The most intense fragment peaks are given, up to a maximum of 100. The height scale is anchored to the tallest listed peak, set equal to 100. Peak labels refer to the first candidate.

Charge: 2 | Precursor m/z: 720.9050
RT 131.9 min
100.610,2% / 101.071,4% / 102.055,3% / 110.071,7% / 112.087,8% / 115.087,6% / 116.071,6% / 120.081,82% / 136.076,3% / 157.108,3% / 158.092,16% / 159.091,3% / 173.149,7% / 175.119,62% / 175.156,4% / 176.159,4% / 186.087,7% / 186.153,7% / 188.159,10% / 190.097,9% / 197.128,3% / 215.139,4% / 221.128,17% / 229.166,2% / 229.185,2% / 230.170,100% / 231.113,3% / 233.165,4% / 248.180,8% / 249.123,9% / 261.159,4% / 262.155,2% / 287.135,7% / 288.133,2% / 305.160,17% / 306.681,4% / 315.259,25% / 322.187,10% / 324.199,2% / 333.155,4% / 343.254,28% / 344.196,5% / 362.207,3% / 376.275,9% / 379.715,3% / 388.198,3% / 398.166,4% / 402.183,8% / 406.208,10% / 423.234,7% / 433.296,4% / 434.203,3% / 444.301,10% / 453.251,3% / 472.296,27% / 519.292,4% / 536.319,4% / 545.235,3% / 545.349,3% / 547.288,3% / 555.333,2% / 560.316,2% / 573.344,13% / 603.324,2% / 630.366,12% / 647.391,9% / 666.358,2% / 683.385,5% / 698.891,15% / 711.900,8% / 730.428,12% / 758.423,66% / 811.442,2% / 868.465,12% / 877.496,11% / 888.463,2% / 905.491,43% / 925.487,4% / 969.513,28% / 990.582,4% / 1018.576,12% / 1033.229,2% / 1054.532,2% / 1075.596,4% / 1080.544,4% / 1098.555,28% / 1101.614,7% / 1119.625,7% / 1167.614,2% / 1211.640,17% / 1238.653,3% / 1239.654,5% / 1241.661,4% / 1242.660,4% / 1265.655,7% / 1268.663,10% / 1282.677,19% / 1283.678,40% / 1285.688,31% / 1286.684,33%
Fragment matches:
m/z 230.17: cleaved tag
m/z 120.08: immonium F
m/z 758.42: b5
m/z 175.12: y1
m/z 905.49: b6
m/z 969.51: y8
m/z 1098.56: y9
m/z 343.25: b1
m/z 472.30: b2
m/z 315.26: a1
m/z 221.13: TF-CO internal
m/z 305.16: y2-NH3
m/z 158.09: y1-NH3
m/z 573.34: b3
m/z 1018.58: b7
m/z 868.47: y7
m/z 630.37: b4
m/z 730.43: a5
m/z 877.50: a6
m/z 406.21: y3-NH3
m/z 444.30: a2
m/z 322.19: y2
m/z 249.12: TF internal
m/z 711.90: precursor-H2O++
m/z 112.09: immonium R-NH3
m/z 186.09: GQ internal
m/z 423.23: y3
m/z 1101.61: b8-H2O
m/z 1119.63: b8
m/z 287.14: TGQ internal
m/z 344.20: FLT-H2O internal
m/z 683.39: y5
m/z 519.29: y4-NH3
m/z 101.07: immonium Q
m/z 536.32: y4
m/z 1080.54: y9-H2O
m/z 333.16: GQF internal
m/z 215.14: LT internal
m/z 233.17: FL-CO internal
m/z 261.16: FL internal
m/z 990.58: a7
m/z 434.20: TGQF internal
m/z 362.21: FLT internal
m/z 157.11: y1-H2O
m/z 231.11: TF-H2O internal
m/z 545.35: a3
m/z 197.13: LT-H2O internal
m/z 102.06: immonium E
m/z 811.44: y6
m/z 666.36: y5-NH3
m/z 888.46: b6-NH3
m/z 555.33: b3-H2O
Putative IDs: {"(+229.16)-LETGQFLTFR": 0.99}
Modified residues: a TMT 6/10/11-plex tag on the N-terminus
Chemical formula: C64[13C]4H106N15[15N]O18
Error: -1.5 ppm
Matched intensity: 69%
Cleavages seen: 9 of 9
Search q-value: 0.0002
From protein: Ubiquitin-like modifier-activating enzyme 6 (Uba6, Q8C7R4)
Species: Mus musculus
Precursor neutral mass: 1439.795 Da
Order not shown by the fragments: none

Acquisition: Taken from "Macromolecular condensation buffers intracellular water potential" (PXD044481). Sample origin: Mus musculus. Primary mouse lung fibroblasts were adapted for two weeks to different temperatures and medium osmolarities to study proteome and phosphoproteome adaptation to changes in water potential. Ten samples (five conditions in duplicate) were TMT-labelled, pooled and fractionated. The sample: material: primary lung fibroblasts; tmt channels: control, hypoosmotic, hyperosmotic, low temperature, high temperature (duplicates) mixed in one run. Protein cleavage by trypsin. Precursors were fragmented using HCD; instrument: Q Exactive.